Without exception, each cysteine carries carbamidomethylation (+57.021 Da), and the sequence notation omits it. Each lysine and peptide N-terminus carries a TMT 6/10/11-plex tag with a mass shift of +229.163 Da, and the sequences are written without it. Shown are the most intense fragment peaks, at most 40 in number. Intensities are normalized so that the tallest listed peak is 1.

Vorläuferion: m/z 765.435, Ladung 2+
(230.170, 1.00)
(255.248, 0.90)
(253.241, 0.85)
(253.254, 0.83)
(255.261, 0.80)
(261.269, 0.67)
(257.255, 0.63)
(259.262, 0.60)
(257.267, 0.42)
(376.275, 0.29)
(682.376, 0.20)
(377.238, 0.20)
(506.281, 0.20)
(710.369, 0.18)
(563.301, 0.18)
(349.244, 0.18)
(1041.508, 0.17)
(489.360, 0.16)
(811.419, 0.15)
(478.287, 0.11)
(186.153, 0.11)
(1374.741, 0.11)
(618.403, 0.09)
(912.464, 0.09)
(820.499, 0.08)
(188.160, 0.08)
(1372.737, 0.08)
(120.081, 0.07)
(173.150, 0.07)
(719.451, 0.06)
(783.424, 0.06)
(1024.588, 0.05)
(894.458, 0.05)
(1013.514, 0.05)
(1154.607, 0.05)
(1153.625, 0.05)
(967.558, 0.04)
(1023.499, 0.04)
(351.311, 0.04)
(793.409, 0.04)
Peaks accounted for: 376.275 y(1) +K | 489.360 y(2) +I | 618.403 y(3) +E | 719.451 y(4) +T | 820.499 y(5) +T | 967.558 y(6) +F | 1024.588 y(7) +G | 1153.625 y(8) +E | 377.238 b(1) +F | 506.281 b(2) +E | 563.301 b(3) +G | 710.369 b(4) +F | 811.419 b(5) +T | 912.464 b(6) +T | 1041.508 b(7) +E | 793.409 b(5)-H2O | 894.458 b(6)-H2O | 1023.499 b(7)-H2O | 349.244 a(1) | 478.287 a(2) | 682.376 a(4) | 783.424 a(5) | 1013.514 a(7) | 120.081 imm F | 230.170 whole tag
Interpretation: FEGFTTEIK (0.99)
Monoisotopic mass: 1528.8543 Da
Share of listed intensity explained: 38%
Cleavages seen: 8 of 8
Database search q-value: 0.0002
Taxon: Mytilus galloprovincialis
Measured neutral mass: 1528.855 Da

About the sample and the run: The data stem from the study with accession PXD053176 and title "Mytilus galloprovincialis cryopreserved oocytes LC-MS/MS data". The sample was obtained from Mytilus galloprovincialis. Conditions of this sample: material: oocytes; multiplexed conditions: seawater control, DMSO 1.5 M, ethylene glycol 1.5 M, each cryoprotectant with flash freezing or monitored slow freezing; fraction: 5. The proteins had been digested by trypsin. Data were collected on LTQ Orbitrap Elite.